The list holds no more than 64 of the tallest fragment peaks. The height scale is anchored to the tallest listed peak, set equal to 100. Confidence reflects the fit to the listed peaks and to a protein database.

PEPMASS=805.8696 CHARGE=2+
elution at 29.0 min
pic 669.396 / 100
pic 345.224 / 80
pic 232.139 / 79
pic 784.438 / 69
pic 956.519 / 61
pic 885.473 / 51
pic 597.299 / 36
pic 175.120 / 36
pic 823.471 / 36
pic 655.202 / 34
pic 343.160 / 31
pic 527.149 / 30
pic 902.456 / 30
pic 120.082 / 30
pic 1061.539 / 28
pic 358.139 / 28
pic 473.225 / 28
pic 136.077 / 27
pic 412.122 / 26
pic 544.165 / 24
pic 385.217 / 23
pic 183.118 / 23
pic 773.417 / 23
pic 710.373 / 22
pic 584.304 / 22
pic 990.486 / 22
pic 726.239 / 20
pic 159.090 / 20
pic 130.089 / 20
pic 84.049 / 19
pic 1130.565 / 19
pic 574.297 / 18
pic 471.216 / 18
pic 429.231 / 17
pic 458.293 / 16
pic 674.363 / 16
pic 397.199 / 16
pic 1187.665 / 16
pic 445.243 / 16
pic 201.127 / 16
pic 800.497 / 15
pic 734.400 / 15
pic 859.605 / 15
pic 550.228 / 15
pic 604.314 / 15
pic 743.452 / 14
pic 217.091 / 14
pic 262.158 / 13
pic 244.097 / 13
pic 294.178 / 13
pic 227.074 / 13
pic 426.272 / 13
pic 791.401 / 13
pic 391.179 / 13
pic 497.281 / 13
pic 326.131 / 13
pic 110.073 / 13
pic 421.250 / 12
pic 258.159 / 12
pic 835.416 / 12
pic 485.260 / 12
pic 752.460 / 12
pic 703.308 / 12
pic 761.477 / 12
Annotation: 175.120 is y1 +R; 232.139 is y2 +G; 345.224 is y3 +L; 669.396 is y6 +PNI; 784.438 is y7 +D; 885.473 is y8 +T; 956.519 is y9 +A; 412.122 is b3 +C[+47.9847]LM[+15.9949]; 527.149 is b4 +D; 655.202 is b5 +Q; 726.239 is b6 +A
Peptide matches:
1) C[+47.9847]LM[+15.9949]DQATDPNILGR (probable, 85%)
2) something else (unlikely, 15%)
Mods: trioxidation on C1 and oxidation on M3; Elemental formula: C63H107N19O26S2; Precursor mass error: +10.6 ppm; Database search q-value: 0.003; Species: Homo sapiens; Observed mass: 1609.725 Da

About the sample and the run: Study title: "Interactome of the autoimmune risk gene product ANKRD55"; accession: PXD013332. Material from Homo sapiens was analysed. Sample details: strain: HEK293; material: cells; genotype: overexpression of FLAG-ANKRD55 isoform 001; extract: total protein extract, FLAG immunoprecipitate; method: nanoLC-MS/MS, LTQ Orbitrap XL, DDA CID. Proteins were cut into peptides with trypsin. Fragmentation = CID.